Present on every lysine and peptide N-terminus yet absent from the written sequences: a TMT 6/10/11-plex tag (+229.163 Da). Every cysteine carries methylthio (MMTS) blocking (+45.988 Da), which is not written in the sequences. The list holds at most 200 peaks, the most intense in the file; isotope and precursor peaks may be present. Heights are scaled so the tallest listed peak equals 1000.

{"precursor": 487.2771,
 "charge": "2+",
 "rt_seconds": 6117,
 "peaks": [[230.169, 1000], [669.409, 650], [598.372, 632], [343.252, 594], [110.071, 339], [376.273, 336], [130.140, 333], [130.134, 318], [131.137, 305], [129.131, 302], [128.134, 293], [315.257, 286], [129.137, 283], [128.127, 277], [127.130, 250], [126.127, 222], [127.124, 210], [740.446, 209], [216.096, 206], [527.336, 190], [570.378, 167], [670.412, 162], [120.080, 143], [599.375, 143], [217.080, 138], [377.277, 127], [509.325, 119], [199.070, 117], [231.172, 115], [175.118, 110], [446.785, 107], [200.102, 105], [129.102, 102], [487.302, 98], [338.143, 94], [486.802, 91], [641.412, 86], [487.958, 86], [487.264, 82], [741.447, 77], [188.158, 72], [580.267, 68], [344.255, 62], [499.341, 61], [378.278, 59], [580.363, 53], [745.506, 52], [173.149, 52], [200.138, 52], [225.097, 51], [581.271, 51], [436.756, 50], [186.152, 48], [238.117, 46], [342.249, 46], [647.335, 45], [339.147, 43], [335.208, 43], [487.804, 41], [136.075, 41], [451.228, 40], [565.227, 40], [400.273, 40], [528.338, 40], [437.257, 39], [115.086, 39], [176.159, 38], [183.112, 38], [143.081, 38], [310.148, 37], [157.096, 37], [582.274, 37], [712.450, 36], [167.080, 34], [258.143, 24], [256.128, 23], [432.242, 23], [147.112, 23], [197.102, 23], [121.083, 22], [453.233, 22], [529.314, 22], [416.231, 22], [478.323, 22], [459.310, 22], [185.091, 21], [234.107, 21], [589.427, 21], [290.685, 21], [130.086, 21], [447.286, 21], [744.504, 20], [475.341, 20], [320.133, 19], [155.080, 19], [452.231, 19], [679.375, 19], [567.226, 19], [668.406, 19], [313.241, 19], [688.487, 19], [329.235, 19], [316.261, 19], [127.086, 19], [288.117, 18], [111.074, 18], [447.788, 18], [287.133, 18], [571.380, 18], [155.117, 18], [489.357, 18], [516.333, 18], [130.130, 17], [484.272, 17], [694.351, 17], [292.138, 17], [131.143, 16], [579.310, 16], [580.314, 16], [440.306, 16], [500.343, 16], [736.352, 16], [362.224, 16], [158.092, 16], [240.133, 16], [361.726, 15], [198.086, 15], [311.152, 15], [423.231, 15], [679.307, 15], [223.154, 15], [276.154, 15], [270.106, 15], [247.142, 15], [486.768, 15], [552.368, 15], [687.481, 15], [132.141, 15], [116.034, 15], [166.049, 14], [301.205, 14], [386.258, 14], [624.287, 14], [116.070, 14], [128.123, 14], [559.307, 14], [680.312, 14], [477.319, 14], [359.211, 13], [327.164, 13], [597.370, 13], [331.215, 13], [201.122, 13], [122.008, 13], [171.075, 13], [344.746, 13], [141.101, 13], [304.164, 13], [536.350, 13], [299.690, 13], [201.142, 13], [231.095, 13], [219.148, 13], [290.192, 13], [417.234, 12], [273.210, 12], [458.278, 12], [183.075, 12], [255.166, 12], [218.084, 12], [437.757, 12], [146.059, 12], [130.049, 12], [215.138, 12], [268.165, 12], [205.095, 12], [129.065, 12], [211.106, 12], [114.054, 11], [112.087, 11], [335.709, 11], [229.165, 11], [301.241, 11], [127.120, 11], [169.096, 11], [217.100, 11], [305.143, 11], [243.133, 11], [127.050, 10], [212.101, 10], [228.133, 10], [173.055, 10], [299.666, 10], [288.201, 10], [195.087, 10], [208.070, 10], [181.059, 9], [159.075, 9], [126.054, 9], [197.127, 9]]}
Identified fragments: 234.11 (y2 +QS), 305.14 (y3 +A), 343.25 (b1 +L), 440.31 (b2 +P), 527.34 (b3 +S), 598.37 (b4 +A), 669.41 (b5 +A), 740.45 (b6 +A), 216.10 (y2-H2O), 217.08 (y2-NH3), 287.13 (y3-H2O), 288.12 (y3-NH3), 509.33 (b3-H2O), 580.36 (b4-H2O), 315.26 (a1), 499.34 (a3), 570.38 (a4), 641.41 (a5), 712.45 (a6), 115.09 (internal-AA-CO), 143.08 (internal-AA), 157.10 (internal-PS-CO), 159.08 (internal-SA), 167.08 (internal-PS-H2O), 185.09 (internal-PS), 200.10 (internal-AQ), 238.12 (internal-PSA-H2O), 256.13 (internal-PSA), 327.16 (internal-PSAA), 230.17 (cleaved tag), 126.13 (tag reporter), 127.12 (tag reporter), 127.12 (tag reporter), 127.13 (tag reporter), 128.12 (tag reporter), 128.13 (tag reporter), 128.13 (tag reporter), 129.13 (tag reporter), 129.14 (tag reporter), 130.13 (tag reporter), 130.13 (tag reporter), 130.14 (tag reporter), 131.14 (tag reporter), 131.14 (tag reporter), 132.14 (tag reporter M+1), 217.10 (y2-H2O M+1), 218.08 (y2-NH3 M+1), 231.17 (cleaved tag M+1), 316.26 (a1 M+1), 344.26 (b1 M+1), 500.34 (a3 M+1), 528.34 (b3 M+1), 571.38 (a4 M+1), 599.38 (b4 M+1), 670.41 (b5 M+1), 741.45 (b6 M+1)
Sequence: LPSAAAQS
Probability: 90%
Next best: IPSAAAQS (confidence 5%)
Mass alone cannot separate the I and L versions.
Chemical formula: C39[13C]4H73N10[15N]O14
Calculated monoisotopic mass: 972.5443 Da
Matched intensity: 65%
Bonds covered: 6 of 7
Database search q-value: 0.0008
Stretches of unproven order: Q7-S8

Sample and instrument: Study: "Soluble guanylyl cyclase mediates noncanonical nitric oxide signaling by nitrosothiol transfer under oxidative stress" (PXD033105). The study covers Mus musculus and Rattus norvegicus. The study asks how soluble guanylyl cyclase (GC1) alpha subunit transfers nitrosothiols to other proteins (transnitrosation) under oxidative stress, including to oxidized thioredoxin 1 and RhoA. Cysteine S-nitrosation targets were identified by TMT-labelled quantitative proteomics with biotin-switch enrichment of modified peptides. Digestion enzyme: trypsin. Measurements were performed with Q Exactive HF as the instrument.